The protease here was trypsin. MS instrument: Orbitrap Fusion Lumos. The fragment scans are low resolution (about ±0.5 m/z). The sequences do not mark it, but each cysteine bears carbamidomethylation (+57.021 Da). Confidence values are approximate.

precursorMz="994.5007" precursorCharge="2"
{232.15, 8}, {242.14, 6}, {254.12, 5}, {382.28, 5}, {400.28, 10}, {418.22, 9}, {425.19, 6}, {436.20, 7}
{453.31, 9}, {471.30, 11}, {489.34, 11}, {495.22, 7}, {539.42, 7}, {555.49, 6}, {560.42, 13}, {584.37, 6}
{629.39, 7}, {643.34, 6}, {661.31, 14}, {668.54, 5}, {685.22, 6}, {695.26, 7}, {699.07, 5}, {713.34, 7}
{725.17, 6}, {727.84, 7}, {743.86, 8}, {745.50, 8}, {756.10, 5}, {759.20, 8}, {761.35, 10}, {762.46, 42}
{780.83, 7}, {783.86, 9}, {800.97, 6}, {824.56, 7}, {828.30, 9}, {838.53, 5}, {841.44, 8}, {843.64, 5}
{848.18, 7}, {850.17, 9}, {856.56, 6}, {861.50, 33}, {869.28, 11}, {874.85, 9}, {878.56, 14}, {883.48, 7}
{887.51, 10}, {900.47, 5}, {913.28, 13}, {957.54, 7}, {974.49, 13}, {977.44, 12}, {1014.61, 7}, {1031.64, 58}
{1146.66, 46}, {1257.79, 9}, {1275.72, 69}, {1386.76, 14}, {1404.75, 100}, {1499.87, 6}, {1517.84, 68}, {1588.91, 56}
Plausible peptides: {"ASLQALEEDGLVTTAAGEGR": 0.99}
PTMs: none
Elemental formula: C82H138N24O33
Monoisotopic mass: 1986.9858 Da
Matched intensity: 71%
Bonds covered: 14 of 19
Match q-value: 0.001
Matched peaks: y2 = 232.15, y4 = 418.22, y5 = 489.34, y6 = 560.42, y7 = 661.31, y8 = 762.46, y9 = 861.50, y10 = 974.49, y11 = 1031.64, y12 = 1146.66, y13 = 1275.72, y14 = 1404.75, y15 = 1517.84, y16 = 1588.91, b4 = 400.28, b5 = 471.30, b6 = 584.37, b7 = 713.34, b15 = 1499.87, y7-18 = 643.34, y8-17 = 745.50, y9-18 = 843.64, y13-18(2+) = 629.39, y14-18 = 1386.76, y17-18(2+) = 850.17, b3-18 = 254.12, b4-18 = 382.28, b5-18 = 453.31, b8-18 = 824.56